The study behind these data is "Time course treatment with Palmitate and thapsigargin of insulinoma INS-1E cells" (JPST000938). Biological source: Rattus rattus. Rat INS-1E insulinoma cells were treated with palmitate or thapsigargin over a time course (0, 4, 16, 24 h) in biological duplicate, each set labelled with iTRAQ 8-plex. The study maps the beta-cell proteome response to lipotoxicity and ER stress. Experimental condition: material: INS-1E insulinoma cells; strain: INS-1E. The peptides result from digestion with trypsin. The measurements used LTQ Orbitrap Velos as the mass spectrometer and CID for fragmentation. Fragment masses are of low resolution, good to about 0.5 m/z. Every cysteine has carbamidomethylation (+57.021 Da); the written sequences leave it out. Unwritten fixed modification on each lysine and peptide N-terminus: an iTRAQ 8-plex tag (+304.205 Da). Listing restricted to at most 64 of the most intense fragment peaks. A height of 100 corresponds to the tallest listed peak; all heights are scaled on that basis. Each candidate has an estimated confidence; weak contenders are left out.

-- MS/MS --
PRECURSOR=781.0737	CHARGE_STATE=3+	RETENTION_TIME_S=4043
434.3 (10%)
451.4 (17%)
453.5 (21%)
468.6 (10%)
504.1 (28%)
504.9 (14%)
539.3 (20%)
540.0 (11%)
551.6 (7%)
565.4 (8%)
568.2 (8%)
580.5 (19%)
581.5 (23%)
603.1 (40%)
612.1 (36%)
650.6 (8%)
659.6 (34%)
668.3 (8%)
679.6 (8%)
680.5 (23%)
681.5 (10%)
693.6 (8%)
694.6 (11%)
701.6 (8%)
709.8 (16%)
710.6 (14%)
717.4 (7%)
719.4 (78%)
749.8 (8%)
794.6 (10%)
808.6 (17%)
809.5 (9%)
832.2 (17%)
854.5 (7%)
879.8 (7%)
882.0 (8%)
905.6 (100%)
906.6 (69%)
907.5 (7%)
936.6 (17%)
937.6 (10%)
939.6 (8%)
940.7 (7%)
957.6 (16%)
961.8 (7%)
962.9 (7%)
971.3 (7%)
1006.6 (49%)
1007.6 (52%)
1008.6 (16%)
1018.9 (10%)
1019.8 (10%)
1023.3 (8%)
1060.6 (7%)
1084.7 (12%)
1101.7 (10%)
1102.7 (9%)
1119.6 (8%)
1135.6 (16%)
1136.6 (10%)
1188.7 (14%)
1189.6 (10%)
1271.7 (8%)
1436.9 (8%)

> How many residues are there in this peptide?
17 residues in total.

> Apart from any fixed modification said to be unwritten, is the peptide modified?
Modifications to report: none.

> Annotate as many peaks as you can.
y(4) = 565.4, y(7) +PQD = 905.6, y(7)++ = 453.5, y(8) +T = 1006.6, y(8)++ = 504.1, y(9) +L = 1119.6, b(1) +E = 434.3, b(2) +F = 581.5, b(5) +VQQ = 936.6, b(6) +A = 1007.6, b(7) +Q = 1135.6, b(8)++ +S = 612.1, b(10) +LT = 1436.9, b(10)++ = 719.4, y(9)-H2O = 1101.7, y(9)-H2O++ = 551.6, y(10)-H2O = 1188.7, y(12)-H2O++ = 694.6, b(8)-H2O++ = 603.1, b(9)-H2O++ = 659.6, b(14)-H2O++ = 961.8, b(3) or y(5) = 680.5, y(6) or b(4) = 808.6, y(7) iso1 = 906.6, b(5) iso1 = 937.6, b(6) iso1 = 1008.6, b(7) iso1 = 1136.6, y(10)-H2O iso1 = 1189.6

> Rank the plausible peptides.
EFVQQAQSLTPQDYNLR, probability 99%

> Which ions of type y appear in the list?
y4, y7, y8 and y9.

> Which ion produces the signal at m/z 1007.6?
The m/z 1007.6 peak is b(6), meaning the first 6 residues (EFVQQA), charge 1+.

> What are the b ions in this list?
b1, b2, b5, b6, b7, b8 and b10.